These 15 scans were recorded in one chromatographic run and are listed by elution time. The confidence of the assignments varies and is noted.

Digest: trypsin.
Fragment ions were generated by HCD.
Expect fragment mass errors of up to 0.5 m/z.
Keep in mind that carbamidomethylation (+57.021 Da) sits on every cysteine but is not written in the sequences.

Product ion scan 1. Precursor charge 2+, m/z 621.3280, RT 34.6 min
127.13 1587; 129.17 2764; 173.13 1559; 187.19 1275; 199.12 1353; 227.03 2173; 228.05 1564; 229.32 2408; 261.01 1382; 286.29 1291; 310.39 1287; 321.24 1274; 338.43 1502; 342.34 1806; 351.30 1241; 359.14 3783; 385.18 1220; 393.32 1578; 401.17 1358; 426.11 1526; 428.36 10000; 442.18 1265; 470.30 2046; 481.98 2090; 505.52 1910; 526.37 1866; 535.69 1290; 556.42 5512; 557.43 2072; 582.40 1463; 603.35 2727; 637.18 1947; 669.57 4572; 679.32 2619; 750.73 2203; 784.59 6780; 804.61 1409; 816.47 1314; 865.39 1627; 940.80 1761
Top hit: GDEGVDLKPGVR
Probability: 99%
Lower-ranked matches: n/a
Calculated monoisotopic mass: 1240.6412 Da; From protein: DNA-directed RNA polymerase subunit beta (rpoB, Q9RVV9); Species: Deinococcus radiodurans; Observed mass: 1240.641 Da
Assigned peaks: b2 at 173.13, b4 at 359.14, y4 at 428.36, y5 at 556.42, y5 M+1 at 557.43, y6 at 669.57, y7 at 784.59

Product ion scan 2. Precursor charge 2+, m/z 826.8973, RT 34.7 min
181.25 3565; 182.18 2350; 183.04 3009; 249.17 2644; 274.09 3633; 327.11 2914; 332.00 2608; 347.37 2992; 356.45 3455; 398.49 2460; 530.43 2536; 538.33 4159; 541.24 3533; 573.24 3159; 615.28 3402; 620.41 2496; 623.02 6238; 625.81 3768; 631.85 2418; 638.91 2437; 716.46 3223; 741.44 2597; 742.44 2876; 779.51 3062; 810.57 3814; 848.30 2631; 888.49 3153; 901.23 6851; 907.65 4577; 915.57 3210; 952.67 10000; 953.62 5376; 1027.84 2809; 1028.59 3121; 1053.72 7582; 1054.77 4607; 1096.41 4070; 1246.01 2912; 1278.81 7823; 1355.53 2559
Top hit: SADTPQTPNAETPAPR
Probability: 90%
Lower-ranked matches: n/a
Calculated monoisotopic mass: 1651.7802 Da; From protein: tRNA(Ile)-lysidine synthase (tilS, Q9RV23); Species: Deinococcus radiodurans; Observed mass: 1651.780 Da
Assigned peaks: a4 at 347.37, y7 at 741.44, y9 at 952.67, y9 M+1 at 953.62, y10 at 1053.72, y10 M+1 at 1054.77, y12 at 1278.81

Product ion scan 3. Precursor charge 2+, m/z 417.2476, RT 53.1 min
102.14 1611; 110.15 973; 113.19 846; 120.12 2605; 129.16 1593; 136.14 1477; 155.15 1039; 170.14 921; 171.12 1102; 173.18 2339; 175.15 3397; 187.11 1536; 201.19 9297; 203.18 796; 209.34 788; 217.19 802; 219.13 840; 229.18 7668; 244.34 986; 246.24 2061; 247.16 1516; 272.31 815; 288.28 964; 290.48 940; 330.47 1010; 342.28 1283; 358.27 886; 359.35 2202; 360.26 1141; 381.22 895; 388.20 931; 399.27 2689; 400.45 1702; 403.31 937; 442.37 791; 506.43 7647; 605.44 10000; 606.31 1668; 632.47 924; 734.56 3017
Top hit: VEVFLAR
Probability: 99%
Lower-ranked matches: n/a
Calculated monoisotopic mass: 832.4807 Da; From protein: Hexagonally packed intermediate-layer surface protein (hpi, P56867); Species: Deinococcus radiodurans; Observed mass: 832.481 Da
Assigned peaks: Imm-F at 120.12, y1 at 175.15, a2 at 201.19, b2 at 229.18, y2 at 246.24, y3-NH3 at 342.28, y3 at 359.35, y4 at 506.43, y5 at 605.44, y5 M+1 at 606.31, y6 at 734.56

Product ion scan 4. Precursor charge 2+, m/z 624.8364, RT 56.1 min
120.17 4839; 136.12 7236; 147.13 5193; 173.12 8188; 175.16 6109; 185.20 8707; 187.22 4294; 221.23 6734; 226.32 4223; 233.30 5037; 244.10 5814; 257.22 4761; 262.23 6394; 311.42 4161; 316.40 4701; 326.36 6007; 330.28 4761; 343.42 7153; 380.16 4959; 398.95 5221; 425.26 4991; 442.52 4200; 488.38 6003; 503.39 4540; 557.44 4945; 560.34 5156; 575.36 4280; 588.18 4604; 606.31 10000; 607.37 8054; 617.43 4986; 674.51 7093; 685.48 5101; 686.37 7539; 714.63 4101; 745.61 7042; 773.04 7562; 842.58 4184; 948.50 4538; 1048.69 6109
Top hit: QYTAAIIPM(ox)PK
Probability: 90%
Lower-ranked matches: n/a
Calculated monoisotopic mass: 1247.6584 Da; From protein: DNA-directed RNA polymerase subunit beta (rpoB, Q9RVV9); Species: Deinococcus radiodurans; Observed mass: 1247.658 Da
Assigned peaks: Imm-Y at 136.12, y1 at 147.13, y2 at 244.10, y4 at 488.38, y6 at 714.63

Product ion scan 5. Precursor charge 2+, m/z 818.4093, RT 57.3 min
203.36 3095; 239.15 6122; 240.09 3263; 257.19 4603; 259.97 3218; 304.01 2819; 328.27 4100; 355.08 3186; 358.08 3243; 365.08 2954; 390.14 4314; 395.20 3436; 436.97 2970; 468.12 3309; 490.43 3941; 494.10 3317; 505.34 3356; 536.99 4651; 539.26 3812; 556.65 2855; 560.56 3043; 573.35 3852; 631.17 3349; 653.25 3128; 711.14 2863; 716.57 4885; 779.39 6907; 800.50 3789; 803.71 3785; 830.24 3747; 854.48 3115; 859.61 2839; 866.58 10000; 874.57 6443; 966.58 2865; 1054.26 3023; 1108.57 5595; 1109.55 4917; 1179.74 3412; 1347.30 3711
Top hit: QAGLSASM(ox)ASGGSLLGGR
Probability: 90%
Lower-ranked matches: n/a
Calculated monoisotopic mass: 1634.8046 Da; From protein: Protein-export membrane protein SecG (DR_1825, Q9RTE0); Species: Deinococcus radiodurans; Observed mass: 1634.804 Da
Assigned peaks: b3-H2O at 239.15, b3 at 257.19, y8 at 716.57, y9 at 803.71, y10 at 874.57, y12 at 1108.57, y12 M+1 at 1109.55, y13 at 1179.74

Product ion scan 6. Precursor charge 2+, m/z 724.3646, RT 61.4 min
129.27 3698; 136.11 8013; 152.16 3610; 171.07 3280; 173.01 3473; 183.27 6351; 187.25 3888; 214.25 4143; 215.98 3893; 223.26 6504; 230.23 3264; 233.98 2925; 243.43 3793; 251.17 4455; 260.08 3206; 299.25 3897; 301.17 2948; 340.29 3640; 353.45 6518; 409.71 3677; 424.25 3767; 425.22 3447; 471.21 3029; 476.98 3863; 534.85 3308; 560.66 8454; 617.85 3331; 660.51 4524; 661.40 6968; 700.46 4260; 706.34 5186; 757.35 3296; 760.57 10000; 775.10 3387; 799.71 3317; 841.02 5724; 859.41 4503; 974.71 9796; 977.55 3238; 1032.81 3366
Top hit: GGVIM(ox)DVVTADQAR
Probability: 90%
Lower-ranked matches: n/a
Calculated monoisotopic mass: 1446.7137 Da; From protein: Pyridoxal 5'-phosphate synthase subunit PdxS (pdxS, Q9RUL7); Species: Deinococcus radiodurans; Observed mass: 1446.715 Da
Assigned peaks: b3 at 214.25, y5 at 560.66, y11(2+) at 617.85, y6 at 661.40, y7 at 760.57, y8 at 859.41, y9 at 974.71

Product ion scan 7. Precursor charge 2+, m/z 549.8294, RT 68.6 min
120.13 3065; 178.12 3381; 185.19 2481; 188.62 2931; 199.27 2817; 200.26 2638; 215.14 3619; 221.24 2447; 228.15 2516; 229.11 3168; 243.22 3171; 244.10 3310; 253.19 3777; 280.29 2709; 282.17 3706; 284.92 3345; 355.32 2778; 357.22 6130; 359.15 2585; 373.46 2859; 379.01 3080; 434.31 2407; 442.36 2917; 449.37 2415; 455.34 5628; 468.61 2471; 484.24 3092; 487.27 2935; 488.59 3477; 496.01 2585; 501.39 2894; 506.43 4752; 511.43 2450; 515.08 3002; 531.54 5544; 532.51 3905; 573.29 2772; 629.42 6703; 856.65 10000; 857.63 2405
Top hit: LENIGAQLLK
Probability: 98%
Lower-ranked matches: n/a
Calculated monoisotopic mass: 1097.6445 Da; From protein: Chaperonin GroEL (groEL, Q9RWQ9); Species: Deinococcus radiodurans; Observed mass: 1097.644 Da
Assigned peaks: a2 at 215.14, b2 at 243.22, y3-H2O at 355.32, b3 at 357.22, y3 at 373.46, a4 at 442.36, y4 at 501.39, y6 at 629.42, y8 at 856.65, y8 M+1 at 857.63

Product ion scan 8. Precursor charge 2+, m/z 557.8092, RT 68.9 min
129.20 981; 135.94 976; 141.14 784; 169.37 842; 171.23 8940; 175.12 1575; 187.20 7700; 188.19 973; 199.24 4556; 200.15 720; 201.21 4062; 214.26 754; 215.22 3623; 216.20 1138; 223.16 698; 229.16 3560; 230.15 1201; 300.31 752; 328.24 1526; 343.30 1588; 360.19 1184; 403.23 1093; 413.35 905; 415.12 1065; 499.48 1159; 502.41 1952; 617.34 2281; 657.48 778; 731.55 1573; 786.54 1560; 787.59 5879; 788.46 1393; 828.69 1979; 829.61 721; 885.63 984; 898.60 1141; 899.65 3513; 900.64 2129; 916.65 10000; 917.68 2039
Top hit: VVEGLDVLDR
Probability: 99%
Lower-ranked matches: n/a
Calculated monoisotopic mass: 1113.6030 Da; From protein: Peptidyl-prolyl cis-trans isomerase (DR_0237, Q9RXR9); Species: Deinococcus radiodurans; Observed mass: 1113.604 Da
Assigned peaks: a2 at 171.23, y1 at 175.12, b2 at 199.24, a3 at 300.31, b3 at 328.24, y3 at 403.23, y9-H2O(2+) at 499.48, y4 at 502.41, y5 at 617.34, y7 at 787.59, y7 M+1 at 788.46, y8-H2O at 898.60, y8 at 916.65, y8 M+1 at 917.68

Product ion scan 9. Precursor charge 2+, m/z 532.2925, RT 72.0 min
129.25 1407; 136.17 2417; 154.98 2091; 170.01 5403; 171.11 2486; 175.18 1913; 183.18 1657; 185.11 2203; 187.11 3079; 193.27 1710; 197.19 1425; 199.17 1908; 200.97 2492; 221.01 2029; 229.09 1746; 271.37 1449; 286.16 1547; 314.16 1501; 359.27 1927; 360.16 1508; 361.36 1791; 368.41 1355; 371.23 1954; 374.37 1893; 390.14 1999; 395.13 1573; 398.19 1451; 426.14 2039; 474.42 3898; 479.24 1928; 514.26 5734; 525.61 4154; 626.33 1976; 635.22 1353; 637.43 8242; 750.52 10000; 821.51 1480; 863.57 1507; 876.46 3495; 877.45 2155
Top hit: EAILYDALR
Probability: 99%
Lower-ranked matches: n/a
Calculated monoisotopic mass: 1062.5710 Da; Observed mass: 1062.570 Da
Assigned peaks: Imm-Y at 136.17, y1 at 175.18, b2-H2O at 183.18, a3 at 286.16, b3 at 314.16, y3 at 359.27, y4 at 474.42, y5 at 637.43, y6 at 750.52, y7 at 863.57

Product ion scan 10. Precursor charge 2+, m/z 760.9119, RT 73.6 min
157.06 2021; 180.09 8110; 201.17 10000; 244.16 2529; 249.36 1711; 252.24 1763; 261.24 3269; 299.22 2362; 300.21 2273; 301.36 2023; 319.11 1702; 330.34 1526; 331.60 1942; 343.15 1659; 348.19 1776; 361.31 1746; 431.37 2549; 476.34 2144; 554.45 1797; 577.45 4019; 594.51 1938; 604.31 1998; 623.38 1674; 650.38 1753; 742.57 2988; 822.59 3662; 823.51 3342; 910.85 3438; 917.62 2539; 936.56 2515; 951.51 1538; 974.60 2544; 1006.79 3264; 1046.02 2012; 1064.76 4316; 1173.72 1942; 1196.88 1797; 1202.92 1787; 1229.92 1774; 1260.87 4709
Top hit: LM(ox)SGAAGGALVLM(ox)GLK
Probability: 90%
Lower-ranked matches: n/a
Calculated monoisotopic mass: 1519.8102 Da; From protein: Coenzyme Q-binding protein COQ10 START domain-containing protein (DR_2377, Q9RRV8); Species: Deinococcus radiodurans; Observed mass: 1519.809 Da
Assigned peaks: b2-NH3 at 244.16, b2 at 261.24, y3-H2O at 299.22, b3-H2O at 330.34, b3 at 348.19, b5 at 476.34, y5 at 577.45, b7 at 604.31, y9 at 917.62, y10 at 974.60, y13 at 1173.72, y14 at 1260.87

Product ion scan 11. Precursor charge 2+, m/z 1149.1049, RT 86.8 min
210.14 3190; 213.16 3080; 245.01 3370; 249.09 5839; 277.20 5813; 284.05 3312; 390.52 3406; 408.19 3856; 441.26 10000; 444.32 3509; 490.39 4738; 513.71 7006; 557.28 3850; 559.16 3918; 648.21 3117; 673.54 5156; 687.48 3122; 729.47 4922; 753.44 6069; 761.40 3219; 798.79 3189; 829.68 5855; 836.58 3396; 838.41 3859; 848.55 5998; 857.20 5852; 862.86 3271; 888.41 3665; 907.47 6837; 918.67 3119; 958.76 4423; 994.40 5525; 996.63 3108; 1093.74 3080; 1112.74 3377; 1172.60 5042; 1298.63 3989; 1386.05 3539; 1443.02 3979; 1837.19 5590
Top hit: YILAPEGLTVGATVNAGPEAEPK
Probability: 90%
Lower-ranked matches: n/a
Calculated monoisotopic mass: 2296.1951 Da; From protein: Large ribosomal subunit protein uL2 (rplB, Q9RXJ9); Species: Deinococcus radiodurans; Observed mass: 2296.195 Da
Assigned peaks: b2 at 277.20, b3 at 390.52, y4 at 444.32, y11(2+) at 557.28, b6 at 687.48, b9 at 958.76, y11 at 1112.74, b14 at 1386.05, y19 at 1837.19

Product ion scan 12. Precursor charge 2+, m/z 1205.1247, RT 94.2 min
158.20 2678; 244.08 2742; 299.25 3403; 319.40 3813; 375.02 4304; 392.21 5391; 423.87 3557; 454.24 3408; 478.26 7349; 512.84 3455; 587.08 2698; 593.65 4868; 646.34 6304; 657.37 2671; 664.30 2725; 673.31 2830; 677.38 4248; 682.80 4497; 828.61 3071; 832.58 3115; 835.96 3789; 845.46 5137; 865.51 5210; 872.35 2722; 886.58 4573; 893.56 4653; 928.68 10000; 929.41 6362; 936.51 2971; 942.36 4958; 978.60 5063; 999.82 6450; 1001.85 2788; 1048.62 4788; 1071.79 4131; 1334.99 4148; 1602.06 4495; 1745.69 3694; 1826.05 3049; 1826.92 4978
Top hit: VTVIATGFGDNTYAAPLGGVVSSGR
Probability: 60%
Lower-ranked matches: n/a
Observed mass: 2408.235 Da
Assigned peaks: y1-NH3 at 158.20, y3 at 319.40, b9-H2O at 828.61, y10 at 928.68, y11 at 999.82, y14 at 1334.99

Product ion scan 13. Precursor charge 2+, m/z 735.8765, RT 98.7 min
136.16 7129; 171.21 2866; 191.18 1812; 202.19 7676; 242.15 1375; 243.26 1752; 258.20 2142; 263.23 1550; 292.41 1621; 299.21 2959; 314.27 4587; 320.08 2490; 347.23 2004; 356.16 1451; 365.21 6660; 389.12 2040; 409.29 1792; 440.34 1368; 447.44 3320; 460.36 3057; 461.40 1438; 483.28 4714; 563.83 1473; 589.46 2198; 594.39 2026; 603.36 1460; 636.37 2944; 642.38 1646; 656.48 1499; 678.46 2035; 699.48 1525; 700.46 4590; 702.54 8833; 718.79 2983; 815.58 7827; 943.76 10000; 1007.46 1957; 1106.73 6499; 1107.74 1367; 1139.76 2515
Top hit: SNYYQILEAIEK
Probability: 99%
Lower-ranked matches: n/a
Calculated monoisotopic mass: 1469.7402 Da; From protein: Citrate synthase (gltA, Q9RWB2); Species: Deinococcus radiodurans; Observed mass: 1469.738 Da
Assigned peaks: Imm-Y at 136.16, b2 at 202.19, y2-H2O at 258.20, b3-H2O at 347.23, b3 at 365.21, y4 at 460.36, y5 at 589.46, b5 at 656.48, y6 at 702.54, y7 at 815.58, y8 at 943.76, y9 at 1106.73, y9 M+1 at 1107.74

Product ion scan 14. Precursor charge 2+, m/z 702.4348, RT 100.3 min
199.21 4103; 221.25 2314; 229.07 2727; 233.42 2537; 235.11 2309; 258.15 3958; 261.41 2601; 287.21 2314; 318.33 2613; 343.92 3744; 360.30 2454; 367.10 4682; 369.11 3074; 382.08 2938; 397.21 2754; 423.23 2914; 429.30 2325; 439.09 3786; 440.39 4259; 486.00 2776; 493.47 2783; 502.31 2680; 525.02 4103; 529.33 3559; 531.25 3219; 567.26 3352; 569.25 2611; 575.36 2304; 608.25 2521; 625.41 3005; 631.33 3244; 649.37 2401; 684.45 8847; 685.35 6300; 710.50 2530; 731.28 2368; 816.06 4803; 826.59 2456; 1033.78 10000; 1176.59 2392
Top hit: ISGLPILLPVPER
Probability: 90%
Lower-ranked matches: n/a
Calculated monoisotopic mass: 1402.8548 Da; From protein: Uncharacterized protein (DR_0067, Q9RY83); Species: Deinococcus radiodurans; Observed mass: 1402.855 Da
Assigned peaks: b3 at 258.15, y2-NH3 at 287.21, y6 at 710.50, y9 at 1033.78

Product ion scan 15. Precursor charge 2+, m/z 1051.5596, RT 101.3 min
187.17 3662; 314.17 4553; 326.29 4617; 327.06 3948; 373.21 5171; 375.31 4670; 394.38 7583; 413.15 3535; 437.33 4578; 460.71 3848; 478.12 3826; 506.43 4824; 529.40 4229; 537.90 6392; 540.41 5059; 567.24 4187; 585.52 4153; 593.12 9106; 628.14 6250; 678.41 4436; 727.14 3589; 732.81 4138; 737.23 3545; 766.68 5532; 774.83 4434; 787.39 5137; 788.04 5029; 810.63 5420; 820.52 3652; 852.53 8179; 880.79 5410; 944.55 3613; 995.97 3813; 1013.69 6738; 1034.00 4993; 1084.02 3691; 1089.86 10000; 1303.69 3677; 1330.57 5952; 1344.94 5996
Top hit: AVITGIEDTLGPDGAAVVFTR
Probability: 60%
Lower-ranked matches: n/a
Observed mass: 2101.105 Da
Assigned peaks: y8 at 820.52, b10 at 1013.69, y11 at 1089.86, y13 at 1303.69